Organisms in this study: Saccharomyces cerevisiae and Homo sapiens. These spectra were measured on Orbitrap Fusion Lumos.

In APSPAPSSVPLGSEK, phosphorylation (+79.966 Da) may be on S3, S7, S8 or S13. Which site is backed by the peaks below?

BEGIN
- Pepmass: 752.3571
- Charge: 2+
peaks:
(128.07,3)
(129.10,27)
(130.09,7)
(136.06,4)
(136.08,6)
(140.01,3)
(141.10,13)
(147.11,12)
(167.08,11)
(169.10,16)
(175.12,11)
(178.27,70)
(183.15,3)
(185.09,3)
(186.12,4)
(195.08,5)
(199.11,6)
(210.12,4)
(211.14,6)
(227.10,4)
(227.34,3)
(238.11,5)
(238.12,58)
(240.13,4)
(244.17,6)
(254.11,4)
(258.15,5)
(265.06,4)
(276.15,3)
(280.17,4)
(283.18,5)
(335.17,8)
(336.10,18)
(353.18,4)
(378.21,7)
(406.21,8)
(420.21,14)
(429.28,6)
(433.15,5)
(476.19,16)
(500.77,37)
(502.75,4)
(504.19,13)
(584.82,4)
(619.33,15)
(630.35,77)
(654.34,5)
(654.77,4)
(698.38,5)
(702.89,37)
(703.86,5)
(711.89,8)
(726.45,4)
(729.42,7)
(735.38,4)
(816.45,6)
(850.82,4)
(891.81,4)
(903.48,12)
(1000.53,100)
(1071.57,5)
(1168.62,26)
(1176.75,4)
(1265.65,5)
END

S3 is the modified position, so the peptide reads APS[+79.9663]PAPSSVPLGSEK. The site that agrees with y10^2 at 500.77, y10 at 1000.53 and y12 at 1168.62 is S3 and not S7. Take y10^2 at 500.77, y10 at 1000.53 and y12 at 1168.62: this evidence fits S3 and not S8. Modification at S3 explains y10^2 at 500.77, y6 at 630.35 and y10 at 1000.53; modification at S13 does not.

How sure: confident
Assigned peaks: 1000.53 y10; 630.35 y6; 238.12 b3-H3PO4; 500.77 y10^2; 129.10 y1-H2O; 1168.62 y12; 336.10 b3; 169.10 b2; 476.19 a5; 619.33 y13-H3PO4^2; 420.21 y4; 504.19 b5; 141.10 a2; 903.48 y9; 147.11 y1; 167.08 internal-PS-H2O; 406.21 b5-H3PO4; 335.17 b4-H3PO4; 729.42 y7; 130.09 y1-NH3; 211.14 internal-PL; 816.45 y8; 433.15 b4; 258.15 y2-H2O; 1071.57 y11; 353.18 internal-PAPS; 265.06 internal-PS[+79.9663]; 584.82 y12^2; 185.09 internal-PS; 276.15 y2; 183.15 internal-PL-CO